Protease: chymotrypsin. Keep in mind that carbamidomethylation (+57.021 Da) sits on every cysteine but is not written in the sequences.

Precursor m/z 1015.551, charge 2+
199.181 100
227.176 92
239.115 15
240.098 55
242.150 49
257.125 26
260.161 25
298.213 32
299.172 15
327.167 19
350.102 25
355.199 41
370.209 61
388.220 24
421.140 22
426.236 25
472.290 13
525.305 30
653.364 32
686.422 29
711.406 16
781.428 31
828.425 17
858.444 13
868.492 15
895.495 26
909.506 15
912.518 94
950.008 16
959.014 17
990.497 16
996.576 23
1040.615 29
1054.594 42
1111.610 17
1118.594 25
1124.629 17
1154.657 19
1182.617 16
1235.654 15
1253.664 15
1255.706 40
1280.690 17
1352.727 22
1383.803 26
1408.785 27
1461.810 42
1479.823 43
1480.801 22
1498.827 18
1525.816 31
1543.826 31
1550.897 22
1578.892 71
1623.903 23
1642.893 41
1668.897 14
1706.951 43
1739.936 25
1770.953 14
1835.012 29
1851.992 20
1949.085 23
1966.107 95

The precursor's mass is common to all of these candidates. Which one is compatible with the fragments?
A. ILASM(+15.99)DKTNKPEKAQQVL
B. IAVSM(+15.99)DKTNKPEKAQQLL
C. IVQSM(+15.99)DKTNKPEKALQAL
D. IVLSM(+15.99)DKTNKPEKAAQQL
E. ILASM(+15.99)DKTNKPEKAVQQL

ILASM(+15.99)DKTNKPEKAVQQL (E). b and y ions that find a matching peak: 14 for A, 2 for B, 2 for C, 6 for D and 18 for E.

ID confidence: almost certain
Peak identities:
260.161 → y2
388.220 → y3
686.422 → y6
912.518 → y8
1040.615 → y9
1154.657 → y10
1255.706 → y11
1383.803 → y12
1498.827 → y13
959.014 → y17^2
227.176 → b2
298.213 → b3
990.497 → b9
1118.594 → b10
1543.826 → b14
1642.893 → b15
1770.953 → b16
950.008 → b17^2
242.150 → y2-H2O
370.209 → y3-H2O
895.495 → y8-NH3
1668.897 → y15-CH4SO
1739.936 → y16-CH4SO
711.406 → b7-CH4SO
858.444 → b8-H2O
1054.594 → b10-CH4SO
1280.690 → b12-CH4SO
1408.785 → b13-CH4SO
1479.823 → b14-CH4SO
1525.816 → b14-H2O
1578.892 → b15-CH4SO
1706.951 → b16-CH4SO
1835.012 → b17-CH4SO
199.181 → a2
299.172 → internal AVQ
350.102 → internal SM(+15.99)D
355.199 → internal KPE
421.140 → internal ASM(+15.99)D
426.236 → internal PEKA
472.290 → internal KTNK
525.305 → internal PEKAV
653.364 → internal PEKAVQ